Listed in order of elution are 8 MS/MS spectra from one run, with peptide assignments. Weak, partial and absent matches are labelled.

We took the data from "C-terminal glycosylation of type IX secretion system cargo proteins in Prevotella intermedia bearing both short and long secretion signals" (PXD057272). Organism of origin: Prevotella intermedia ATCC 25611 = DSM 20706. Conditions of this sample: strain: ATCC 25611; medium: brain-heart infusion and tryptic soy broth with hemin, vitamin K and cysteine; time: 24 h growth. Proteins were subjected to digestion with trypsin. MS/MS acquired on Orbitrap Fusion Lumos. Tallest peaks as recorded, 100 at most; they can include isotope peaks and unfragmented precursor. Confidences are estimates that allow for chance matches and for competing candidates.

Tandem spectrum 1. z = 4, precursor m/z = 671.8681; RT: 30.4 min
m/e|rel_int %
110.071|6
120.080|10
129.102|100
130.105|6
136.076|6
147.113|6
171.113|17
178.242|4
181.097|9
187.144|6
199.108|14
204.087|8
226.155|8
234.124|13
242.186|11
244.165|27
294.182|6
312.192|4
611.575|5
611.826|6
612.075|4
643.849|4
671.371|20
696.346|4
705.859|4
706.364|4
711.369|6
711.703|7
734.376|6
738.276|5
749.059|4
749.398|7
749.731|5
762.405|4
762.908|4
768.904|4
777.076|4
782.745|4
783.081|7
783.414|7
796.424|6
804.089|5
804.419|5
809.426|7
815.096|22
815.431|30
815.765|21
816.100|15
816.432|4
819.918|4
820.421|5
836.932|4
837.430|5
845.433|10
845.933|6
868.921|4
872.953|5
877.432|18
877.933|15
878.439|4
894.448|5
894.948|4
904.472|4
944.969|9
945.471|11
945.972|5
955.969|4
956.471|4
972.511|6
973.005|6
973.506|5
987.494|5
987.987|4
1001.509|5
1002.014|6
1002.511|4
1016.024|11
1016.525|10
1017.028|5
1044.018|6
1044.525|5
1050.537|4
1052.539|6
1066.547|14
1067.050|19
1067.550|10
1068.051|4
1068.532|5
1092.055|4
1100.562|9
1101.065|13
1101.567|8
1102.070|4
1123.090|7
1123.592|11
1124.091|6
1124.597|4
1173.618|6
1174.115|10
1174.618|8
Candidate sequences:
  IKPTITSSLAHH[+57.0215]ESNHFKELLPK - 25%
  IKPTITSSLAH[+57.0215]HESNHFKELLPK - 20%
  IKPTITSSLAHHESNHFK[+57.0215]ELLPK - 15%
  IKPTITSSLAHHESNH[+57.0215]FKELLPK - 10%
  other - 30%
Explained peaks (top candidate):
| m/z | ion |
|---|---|
| 110.071 | imm H |
| 120.080 | imm F |
| 129.102 | y1-H2O |
| 130.105 | y1-H2O isotope |
| 147.113 | y1 |
| 226.155 | y2-H2O |
| 242.186 | b2 |
| 244.165 | y2 |
| 294.182 | int(PTI-H2O) |
| 312.192 | int(PTI) |
| 611.575 | y21++++ |
| 611.826 | y21++++ isotope |
| 612.075 | y21++++ 2nd isotope |
| 711.369 | y18+++ |
| 711.703 | y18+++ isotope |
| 749.059 | y19+++ |
| 749.398 | y19+++ isotope |
| 749.731 | y19+++ 2nd isotope |
| 782.745 | y20+++ |
| 783.081 | y20+++ isotope |
| 783.414 | y20+++ 2nd isotope |
| 815.096 | y21+++ |
| 815.431 | y21+++ isotope |
| 815.765 | y21+++ 2nd isotope |
| 816.100 | y21+++ 3rd isotope |
| 836.932 | y13++ |
| 837.430 | b15++ |
| 972.511 | y16++ |
| 973.005 | y16++ isotope |
| 973.506 | y16++ 2nd isotope |
| 1016.024 | y17++ |
| 1016.525 | y17++ isotope |
| 1017.028 | y17++ 2nd isotope |
| 1066.547 | y18++ |
| 1067.050 | y18++ isotope |
| 1067.550 | y18++ 2nd isotope |
| 1068.051 | y18++ 3rd isotope |
| 1123.090 | y19++ |
| 1123.592 | y19++ isotope |
| 1124.091 | y19++ 2nd isotope |
| 1124.597 | y19++ 3rd isotope |
| 1173.618 | y20++ |
| 1174.115 | y20++ isotope |
| 1174.618 | y20++ 2nd isotope |

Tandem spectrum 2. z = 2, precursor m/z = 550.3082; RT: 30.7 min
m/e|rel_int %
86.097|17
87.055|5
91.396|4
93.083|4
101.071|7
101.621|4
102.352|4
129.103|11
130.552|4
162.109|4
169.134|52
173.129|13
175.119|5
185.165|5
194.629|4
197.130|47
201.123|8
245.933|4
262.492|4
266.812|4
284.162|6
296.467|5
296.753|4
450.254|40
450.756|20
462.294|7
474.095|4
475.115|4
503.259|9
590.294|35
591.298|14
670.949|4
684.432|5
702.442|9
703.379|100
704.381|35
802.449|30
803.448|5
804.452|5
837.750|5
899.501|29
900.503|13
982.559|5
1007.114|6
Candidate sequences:
  LSPVLSNE[+14.0157]AR - 85%
  other - 15%
Intensity explained: 80% | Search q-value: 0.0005 | Stretches of unproven order: L1-S2, N7-A9
Explained peaks:
| m/z | ion |
|---|---|
| 86.097 | imm L/I |
| 87.055 | imm N |
| 169.134 | int(PV-CO) |
| 173.129 | a2 |
| 175.119 | y1 |
| 197.130 | int(PV) |
| 201.123 | b2 |
| 284.162 | int(SPV) |
| 450.254 | y8++ |
| 450.756 | y8++ isotope |
| 503.259 | y4 |
| 590.294 | y5 |
| 591.298 | y5 isotope |
| 703.379 | y6 |
| 704.381 | y6 isotope |
| 802.449 | y7 |
| 803.448 | y7 isotope |
| 804.452 | y7 2nd isotope |
| 899.501 | y8 |
| 900.503 | y8 isotope |

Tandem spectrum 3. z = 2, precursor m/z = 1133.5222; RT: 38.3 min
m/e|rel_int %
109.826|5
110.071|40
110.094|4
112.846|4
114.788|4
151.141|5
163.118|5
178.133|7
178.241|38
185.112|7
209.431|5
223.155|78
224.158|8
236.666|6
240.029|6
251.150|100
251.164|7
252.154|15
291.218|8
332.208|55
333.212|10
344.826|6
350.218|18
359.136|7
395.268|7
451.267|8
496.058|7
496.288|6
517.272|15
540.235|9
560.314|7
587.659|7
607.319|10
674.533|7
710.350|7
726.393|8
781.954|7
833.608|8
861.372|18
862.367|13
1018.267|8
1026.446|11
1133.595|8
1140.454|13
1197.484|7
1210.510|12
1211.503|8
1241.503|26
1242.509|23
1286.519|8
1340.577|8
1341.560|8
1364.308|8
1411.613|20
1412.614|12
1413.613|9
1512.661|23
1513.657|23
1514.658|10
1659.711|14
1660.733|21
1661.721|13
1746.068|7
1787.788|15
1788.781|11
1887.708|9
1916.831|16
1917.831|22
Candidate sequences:
  HLVEQFTAVTC[+57.0215]TW[+15.9949]C[+57.0215]PTGSR - 75%
  other - 25%
Explained peaks:
| m/z | ion |
|---|---|
| 110.071 | imm H |
| 223.155 | a2 |
| 224.158 | a2 isotope |
| 251.150 | b2 |
| 252.154 | b2 isotope |
| 332.208 | b3-H2O |
| 333.212 | b3-H2O isotope |
| 350.218 | b3 |
| 359.136 | int(C[+57.0215]PT) |
| 517.272 | y5 |
| 607.319 | b5 |
| 861.372 | y7-H2O |
| 1140.454 | y9 |
| 1241.503 | y10 |
| 1242.509 | y10 isotope |
| 1340.577 | y11 |
| 1411.613 | y12 |
| 1412.614 | y12 isotope |
| 1413.613 | y12 2nd isotope |
| 1512.661 | y13 |
| 1513.657 | y13 isotope |
| 1514.658 | y13 2nd isotope |
| 1659.711 | y14 |
| 1787.788 | y15 |
| 1788.781 | y15 isotope |
| 1916.831 | y16 |
| 1917.831 | y16 isotope |

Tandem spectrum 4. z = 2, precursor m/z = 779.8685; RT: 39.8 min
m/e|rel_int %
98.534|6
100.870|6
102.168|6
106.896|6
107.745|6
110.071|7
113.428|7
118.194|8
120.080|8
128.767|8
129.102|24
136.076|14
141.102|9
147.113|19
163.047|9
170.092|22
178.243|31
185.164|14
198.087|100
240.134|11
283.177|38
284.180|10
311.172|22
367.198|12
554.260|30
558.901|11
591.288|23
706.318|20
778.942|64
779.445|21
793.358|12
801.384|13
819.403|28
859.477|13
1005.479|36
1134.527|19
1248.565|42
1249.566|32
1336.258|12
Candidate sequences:
  [+26.0157]-NGINEWLDSHGYK - 90%
Intensity explained: 66% | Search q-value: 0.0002 | Stretches of unproven order: N1-G2, S9-H10, G11-Y12
Explained peaks:
| m/z | ion |
|---|---|
| 110.071 | imm H |
| 129.102 | y1-H2O |
| 136.076 | imm Y |
| 147.113 | y1 |
| 170.092 | a2 |
| 198.087 | b2 |
| 283.177 | a3 |
| 284.180 | a3 isotope |
| 311.172 | b3 |
| 367.198 | y3 |
| 554.260 | b5 |
| 591.288 | y5 |
| 706.318 | y6 |
| 801.384 | y7-H2O |
| 819.403 | y7 |
| 1005.479 | y8 |
| 1134.527 | y9 |
| 1248.565 | y10 |
| 1249.566 | y10 isotope |

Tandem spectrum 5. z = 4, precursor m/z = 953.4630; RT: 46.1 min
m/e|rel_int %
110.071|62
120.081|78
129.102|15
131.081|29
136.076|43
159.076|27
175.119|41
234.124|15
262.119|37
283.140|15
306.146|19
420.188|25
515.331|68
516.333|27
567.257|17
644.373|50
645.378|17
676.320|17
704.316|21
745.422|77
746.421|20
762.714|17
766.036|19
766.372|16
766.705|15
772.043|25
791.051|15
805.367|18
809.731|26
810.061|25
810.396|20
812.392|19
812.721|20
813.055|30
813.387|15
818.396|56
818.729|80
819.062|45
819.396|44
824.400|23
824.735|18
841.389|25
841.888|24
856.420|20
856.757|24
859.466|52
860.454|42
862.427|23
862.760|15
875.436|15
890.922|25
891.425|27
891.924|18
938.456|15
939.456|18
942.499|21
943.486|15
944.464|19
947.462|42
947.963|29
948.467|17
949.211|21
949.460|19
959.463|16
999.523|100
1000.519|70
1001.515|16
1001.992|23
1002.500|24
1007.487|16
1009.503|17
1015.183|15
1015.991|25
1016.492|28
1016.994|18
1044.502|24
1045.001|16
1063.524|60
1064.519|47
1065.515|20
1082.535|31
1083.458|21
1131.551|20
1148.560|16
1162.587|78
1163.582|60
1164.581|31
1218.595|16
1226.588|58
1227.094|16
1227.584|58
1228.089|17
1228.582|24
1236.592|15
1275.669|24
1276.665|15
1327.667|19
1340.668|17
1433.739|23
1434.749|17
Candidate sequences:
  SAFNFHTYDIDRVDVLHGPQGTLYGM[+15.9949]NTEGGLIR selected as M+1 - 85%
  other - 15%
Intensity explained: 66% | Stretches of unproven order: S1-A2, Y8-D9, I10-D14, P19-T22, G25-M26, G30-I33
Explained peaks:
| m/z | ion |
|---|---|
| 110.071 | imm H |
| 120.081 | imm F |
| 131.081 | a2 |
| 136.076 | imm Y |
| 159.076 | b2 |
| 175.119 | y1 |
| 234.124 | int(FN-CO) |
| 262.119 | int(FN) |
| 283.140 | int(GPQ) |
| 306.146 | b3 |
| 420.188 | b4 |
| 515.331 | y5 |
| 516.333 | y5 isotope |
| 567.257 | b5 |
| 644.373 | y6 |
| 645.378 | y6 isotope |
| 676.320 | a6 |
| 704.316 | b6 |
| 745.422 | y7 |
| 746.421 | y7 isotope |
| 805.367 | b7 |
| 824.400 | b22+++ |
| 824.735 | b22+++ isotope |
| 841.389 | b14++ |
| 841.888 | b14++ isotope |
| 859.466 | y8 |
| 890.922 | b15++ |
| 891.425 | b15++ isotope |
| 891.924 | b15++ 2nd isotope |
| 938.456 | b16-H2O++ |
| 942.499 | y9-CH4SO |
| 947.462 | b16++ |
| 947.963 | b16++ isotope |
| 948.467 | b16++ 2nd isotope |
| 999.523 | y10-CH4SO |
| 1000.519 | y10-CH4SO isotope |
| 1001.515 | y10-CH4SO 2nd isotope |
| 1007.487 | b17-NH3++ |
| 1015.991 | b17++ |
| 1016.492 | b17++ isotope |
| 1016.994 | b17++ 2nd isotope |
| 1044.502 | b18++ |
| 1045.001 | b18++ isotope |
| 1063.524 | y10 |
| 1064.519 | y10 isotope |
| 1065.515 | y10 2nd isotope |
| 1083.458 | b9 |
| 1162.587 | y11-CH4SO |
| 1163.582 | y11-CH4SO isotope |
| 1164.581 | y11-CH4SO 2nd isotope |
| 1226.588 | y11 |
| 1227.584 | y11 isotope |
| 1228.582 | y11 2nd isotope |
| 1275.669 | y12-CH4SO |
| 1276.665 | y12-CH4SO isotope |
| 1433.739 | y14-CH4SO |
| 1434.749 | y14-CH4SO isotope |

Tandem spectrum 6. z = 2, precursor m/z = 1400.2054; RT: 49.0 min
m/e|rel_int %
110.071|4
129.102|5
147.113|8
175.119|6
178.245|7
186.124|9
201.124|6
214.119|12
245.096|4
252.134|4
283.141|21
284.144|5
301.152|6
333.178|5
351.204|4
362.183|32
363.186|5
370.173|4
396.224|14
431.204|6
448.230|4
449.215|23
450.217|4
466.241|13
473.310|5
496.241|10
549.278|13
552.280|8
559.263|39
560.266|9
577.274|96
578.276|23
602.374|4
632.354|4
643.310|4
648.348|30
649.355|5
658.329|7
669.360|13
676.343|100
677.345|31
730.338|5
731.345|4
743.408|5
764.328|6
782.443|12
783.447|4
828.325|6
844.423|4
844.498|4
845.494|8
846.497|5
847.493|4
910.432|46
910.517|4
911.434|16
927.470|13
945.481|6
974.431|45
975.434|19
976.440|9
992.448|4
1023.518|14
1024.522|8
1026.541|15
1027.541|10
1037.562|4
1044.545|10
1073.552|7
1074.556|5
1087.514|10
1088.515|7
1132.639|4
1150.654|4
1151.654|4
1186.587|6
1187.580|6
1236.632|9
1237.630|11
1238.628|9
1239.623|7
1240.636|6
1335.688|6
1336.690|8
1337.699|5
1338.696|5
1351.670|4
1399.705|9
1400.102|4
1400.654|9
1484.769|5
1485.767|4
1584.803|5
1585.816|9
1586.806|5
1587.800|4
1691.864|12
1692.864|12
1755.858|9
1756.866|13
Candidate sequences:
  QLHSQ[-17.0265]VPATVPANSSIVLPM[+15.9949]SFYADK - 50%
  Q[-17.0265]LHSQVPATVPANSSIVLPM[+15.9949]SFYADK - 20%
  other - 30%
Explained peaks (top candidate):
| m/z | ion |
|---|---|
| 110.071 | imm H |
| 129.102 | y1-H2O |
| 147.113 | y1 |
| 201.124 | int(TV) |
| 245.096 | int(PM[+15.9949]) |
| 283.141 | int(PAN) |
| 284.144 | int(PAN) isotope |
| 333.178 | y3 |
| 362.183 | b3-NH3 |
| 363.186 | b3-NH3 isotope |
| 370.173 | int(PANS) |
| 448.230 | b4-H2O |
| 449.215 | b4-NH3 |
| 450.217 | b4-NH3 isotope |
| 466.241 | b4 |
| 496.241 | y4 |
| 549.278 | a5 |
| 559.263 | b5-H2O |
| 560.266 | b5-H2O isotope |
| 577.274 | b5 |
| 578.276 | b5 isotope |
| 643.310 | y5 |
| 648.348 | a6 |
| 649.355 | a6 isotope |
| 658.329 | b6-H2O |
| 676.343 | b6 |
| 677.345 | b6 isotope |
| 730.338 | y6 |
| 731.345 | y6 isotope |
| 910.432 | y8-CH4SO |
| 911.434 | y8-CH4SO isotope |
| 927.470 | b9-H2O |
| 945.481 | b9 |
| 974.431 | y8 |
| 975.434 | y8 isotope |
| 976.440 | y8 2nd isotope |
| 1023.518 | y9-CH4SO |
| 1024.522 | y9-CH4SO isotope |
| 1026.541 | b10-H2O |
| 1027.541 | b10-H2O isotope |
| 1044.545 | b10 |
| 1087.514 | y9 |
| 1088.515 | y9 isotope |
| 1186.587 | y10 |
| 1187.580 | y10 isotope |
| 1691.864 | y16-CH4SO |
| 1692.864 | y16-CH4SO isotope |
| 1755.858 | y16 |
| 1756.866 | y16 isotope |

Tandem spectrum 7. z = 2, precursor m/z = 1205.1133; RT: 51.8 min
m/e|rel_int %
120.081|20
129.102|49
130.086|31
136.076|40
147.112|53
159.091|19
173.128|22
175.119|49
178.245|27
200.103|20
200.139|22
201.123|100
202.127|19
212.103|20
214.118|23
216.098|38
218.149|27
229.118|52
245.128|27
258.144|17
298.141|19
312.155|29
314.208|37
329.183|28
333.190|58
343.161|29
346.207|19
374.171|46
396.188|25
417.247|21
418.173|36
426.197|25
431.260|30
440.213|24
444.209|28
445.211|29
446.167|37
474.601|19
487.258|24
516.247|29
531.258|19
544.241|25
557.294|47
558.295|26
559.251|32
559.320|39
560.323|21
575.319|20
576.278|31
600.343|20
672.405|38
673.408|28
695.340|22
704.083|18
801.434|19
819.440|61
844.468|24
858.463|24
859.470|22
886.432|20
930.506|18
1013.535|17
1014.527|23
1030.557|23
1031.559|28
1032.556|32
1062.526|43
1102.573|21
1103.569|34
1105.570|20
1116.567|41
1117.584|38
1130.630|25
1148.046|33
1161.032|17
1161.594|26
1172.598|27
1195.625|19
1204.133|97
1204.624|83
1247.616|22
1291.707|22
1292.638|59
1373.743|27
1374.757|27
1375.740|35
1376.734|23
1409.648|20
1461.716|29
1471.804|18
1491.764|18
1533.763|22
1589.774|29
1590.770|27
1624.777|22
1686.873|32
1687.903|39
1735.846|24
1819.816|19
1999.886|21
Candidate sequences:
  TVLIYGHYDVMPAEPFELWK selected as M+1 - 90%
Intensity explained: 34% | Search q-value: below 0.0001 | Stretches of unproven order: T1-V2, I4-H7, A13-E14, P15-F16, E17-L18
Explained peaks:
| m/z | ion |
|---|---|
| 120.081 | imm F |
| 129.102 | y1-H2O |
| 130.086 | y1-NH3 |
| 136.076 | imm Y |
| 147.112 | y1 |
| 159.091 | imm W |
| 173.128 | a2 |
| 201.123 | b2 |
| 202.127 | b2 isotope |
| 298.141 | int(PAE) |
| 314.208 | b3 |
| 333.190 | y2 |
| 374.171 | int(EPF) |
| 445.211 | int(AEPF) |
| 487.258 | int(PFEL) |
| 575.319 | y4 |
| 576.278 | int(FELW) |
| 695.340 | b12++ |
| 801.434 | y6-H2O |
| 819.440 | y6 |
| 1062.526 | b9 |
| 1116.567 | y9 |
| 1161.594 | b10 |
| 1247.616 | y10 |
| 1292.638 | b11 |
| 1461.716 | y12 |
| 1589.774 | b14 |
| 1590.770 | b14 isotope |
| 1624.777 | y13 |

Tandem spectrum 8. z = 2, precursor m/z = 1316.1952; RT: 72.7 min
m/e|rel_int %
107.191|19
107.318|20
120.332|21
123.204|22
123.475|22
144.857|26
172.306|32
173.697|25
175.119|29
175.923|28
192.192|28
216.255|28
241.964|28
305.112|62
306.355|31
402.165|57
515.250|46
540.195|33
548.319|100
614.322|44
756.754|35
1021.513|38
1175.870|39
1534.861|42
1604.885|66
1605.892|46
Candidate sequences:
  [+26.0157]-YDPLVENGIAENAVFNVVLPYIR - 40%
  other - 60%
Explained peaks:
| m/z | ion |
|---|---|
| 175.119 | y1 |
| 305.112 | b2 |
| 402.165 | b3 |
| 515.250 | b4 |
| 548.319 | y4 |
| 614.322 | b5 |
| 1604.885 | y14 |
| 1605.892 | y14 isotope |